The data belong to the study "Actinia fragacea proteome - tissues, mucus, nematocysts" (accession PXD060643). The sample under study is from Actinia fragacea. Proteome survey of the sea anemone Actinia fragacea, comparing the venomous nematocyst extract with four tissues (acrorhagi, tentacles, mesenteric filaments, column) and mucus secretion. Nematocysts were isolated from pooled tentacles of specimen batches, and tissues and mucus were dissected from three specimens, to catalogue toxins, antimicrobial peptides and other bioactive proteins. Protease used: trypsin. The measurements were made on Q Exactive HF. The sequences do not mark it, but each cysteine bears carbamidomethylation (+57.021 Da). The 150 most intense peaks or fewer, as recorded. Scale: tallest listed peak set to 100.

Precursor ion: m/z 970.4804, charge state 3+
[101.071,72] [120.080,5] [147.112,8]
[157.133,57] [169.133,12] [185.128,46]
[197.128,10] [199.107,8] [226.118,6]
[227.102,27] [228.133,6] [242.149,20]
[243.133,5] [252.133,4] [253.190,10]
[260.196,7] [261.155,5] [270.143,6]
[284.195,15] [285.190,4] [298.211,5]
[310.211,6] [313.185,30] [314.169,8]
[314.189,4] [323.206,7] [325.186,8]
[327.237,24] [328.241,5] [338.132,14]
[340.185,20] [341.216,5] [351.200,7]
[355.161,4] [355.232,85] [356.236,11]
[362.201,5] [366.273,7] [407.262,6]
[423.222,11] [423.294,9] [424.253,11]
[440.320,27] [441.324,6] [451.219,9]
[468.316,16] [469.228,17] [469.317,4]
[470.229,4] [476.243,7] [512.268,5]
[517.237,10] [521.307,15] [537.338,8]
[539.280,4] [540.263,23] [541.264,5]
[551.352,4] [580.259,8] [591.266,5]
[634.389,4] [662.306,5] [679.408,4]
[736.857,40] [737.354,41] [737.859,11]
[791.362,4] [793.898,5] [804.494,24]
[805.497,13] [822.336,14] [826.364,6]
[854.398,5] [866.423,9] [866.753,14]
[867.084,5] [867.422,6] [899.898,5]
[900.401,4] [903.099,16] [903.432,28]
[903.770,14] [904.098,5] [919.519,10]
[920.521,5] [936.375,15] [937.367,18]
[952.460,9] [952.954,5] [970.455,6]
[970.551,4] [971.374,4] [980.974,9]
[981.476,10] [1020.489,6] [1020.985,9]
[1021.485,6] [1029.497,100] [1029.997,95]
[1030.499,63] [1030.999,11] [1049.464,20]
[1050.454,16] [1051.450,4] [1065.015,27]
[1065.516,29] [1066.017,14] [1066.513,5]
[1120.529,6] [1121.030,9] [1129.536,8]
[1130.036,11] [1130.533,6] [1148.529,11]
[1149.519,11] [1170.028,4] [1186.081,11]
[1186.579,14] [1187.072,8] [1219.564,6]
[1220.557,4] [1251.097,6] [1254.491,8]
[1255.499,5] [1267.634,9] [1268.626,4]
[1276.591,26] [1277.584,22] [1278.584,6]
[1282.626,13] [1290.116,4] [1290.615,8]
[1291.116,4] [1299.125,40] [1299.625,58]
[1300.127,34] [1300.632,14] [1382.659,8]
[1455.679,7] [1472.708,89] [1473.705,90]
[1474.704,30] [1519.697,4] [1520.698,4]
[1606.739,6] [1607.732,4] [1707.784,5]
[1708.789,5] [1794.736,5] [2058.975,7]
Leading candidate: AIQPELEAPGPVTSHDCSTN(+0.98)GLINFIK (confident)
Calculated mass: 2908.4277 Da; Precursor mass error: -2.9 ppm; Share of listed intensity explained: 52%; Bond coverage: 19 of 26; Stretches of unproven order: A1-I2, P4-E5, P11-V12, S14-H15, C17-T19, G21-L22
Identified fragments: 147.112 -> y1 +K, 260.196 -> y2 +I, 407.262 -> y3 +F, 521.307 -> y4 +N, 261.155 -> y4++, 634.389 -> y5 +I, 804.494 -> y7 +GL, 919.519 -> y8 +N(+0.98), 1267.634 -> y11 +CST, 1382.659 -> y12 +D, 1606.739 -> y14 +SH, 1707.784 -> y15 +T, 854.398 -> y15++, 952.460 -> y17++ +PV, 980.974 -> y18++ +G, 1029.497 -> y19++ +P, 1065.015 -> y20++ +A, 1129.536 -> y21++ +E, 1186.081 -> y22++ +L, 1299.125 -> y24++ +PE, 866.423 -> y24+++, 185.128 -> b2 +AI, 313.185 -> b3 +Q, 539.280 -> b5 +PE, 1020.489 -> y19-H2O++, 1020.985 -> y19-NH3++, 1120.529 -> y21-H2O++, 1290.116 -> y24-H2O++, 1290.615 -> y24-NH3++, 157.133 -> a2, 285.190 -> a3, 226.118 -> internal-APG, 252.133 -> internal-PGP, 284.195 -> internal-GLI, 314.169 -> internal-LEA, 340.185 -> internal-PEL, 341.216 -> internal-LIN, 351.200 -> internal-PGPV, 355.161 -> internal-QPE, 469.228 -> internal-PELE, 540.263 -> internal-PELEA, 101.071 -> immonium Q, 120.080 -> immonium F, 314.189 -> b3 13C, 470.229 -> internal-PELE 13C, 541.264 -> internal-PELEA 13C, 805.497 -> y7 13C, 866.753 -> y24+++ 13C, 867.084 -> y24+++ 13C2, 867.422 -> y24+++ 13C3, 920.521 -> y8 13C, 952.954 -> y17++ 13C, 981.476 -> y18++ 13C, 1021.485 -> y19-NH3++ 13C, 1029.997 -> y19++ 13C, 1030.499 -> y19++ 13C2, 1030.999 -> y19++ 13C3, 1065.516 -> y20++ 13C, 1066.017 -> y20++ 13C2, 1066.513 -> y20++ 13C3, 1121.030 -> y21-H2O++ 13C, 1130.036 -> y21++ 13C, 1130.533 -> y21++ 13C2, 1186.579 -> y22++ 13C, 1187.072 -> y22++ 13C2, 1268.626 -> y11 13C, 1291.116 -> y24-NH3++ 13C, 1299.625 -> y24++ 13C, 1300.127 -> y24++ 13C2, 1300.632 -> y24++ 13C3, 1607.732 -> y14 13C, 1708.789 -> y15 13C